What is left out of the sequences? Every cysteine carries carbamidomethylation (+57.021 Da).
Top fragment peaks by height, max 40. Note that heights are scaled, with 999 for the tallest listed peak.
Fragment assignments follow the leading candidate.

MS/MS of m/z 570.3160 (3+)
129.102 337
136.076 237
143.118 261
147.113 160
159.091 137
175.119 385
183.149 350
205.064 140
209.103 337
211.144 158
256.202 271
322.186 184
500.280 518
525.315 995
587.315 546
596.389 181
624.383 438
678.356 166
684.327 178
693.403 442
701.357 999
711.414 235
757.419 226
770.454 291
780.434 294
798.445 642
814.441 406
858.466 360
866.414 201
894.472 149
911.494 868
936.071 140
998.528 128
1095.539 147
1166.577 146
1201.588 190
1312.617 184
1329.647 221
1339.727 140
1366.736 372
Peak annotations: {"175.12": "y1", "183.15": "IP-CO internal", "211.14": "IP internal", "500.28": "y4", "525.32": "b5", "587.32": "y5", "596.39": "a6", "624.38": "b6", "684.33": "y6-NH3", "693.40": "b7-H2O", "701.36": "y6", "711.41": "b7", "770.45": "a8", "780.43": "b8-H2O", "798.45": "b8", "814.44": "y7", "894.47": "y8-NH3", "911.49": "y8", "998.53": "y9"}
Top candidate: RIPSAVSSPLNSPLDR
ID confidence: near certain, 99%
Mods: none
Chemical formula: C73H125N23O24
Monoisotopic mass: 1707.9268 Da
Matched intensity: 64%
Protein's organism: Rattus norvegicus
Measured neutral mass: 1707.926 Da
Order not fixed by the main ion series: R1-A5, P13-D15

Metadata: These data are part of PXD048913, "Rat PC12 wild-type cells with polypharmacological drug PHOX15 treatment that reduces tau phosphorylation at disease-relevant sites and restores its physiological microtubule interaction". The sample under study is from Rattus norvegicus. The study tests whether the 2-phenyloxazole compound PHOX15, which inhibits tau aggregation and the tau kinases GSK3β and Cdk5, changes protein levels and phosphorylation in neuronal cells. Neuronally differentiated rat PC12 cells were treated with PHOX15 or DMSO carrier and analysed by label-free proteomics and TiO2-enriched phosphoproteomics. Peptides were generated by digestion with trypsin. The peptides were measured on Q Exactive.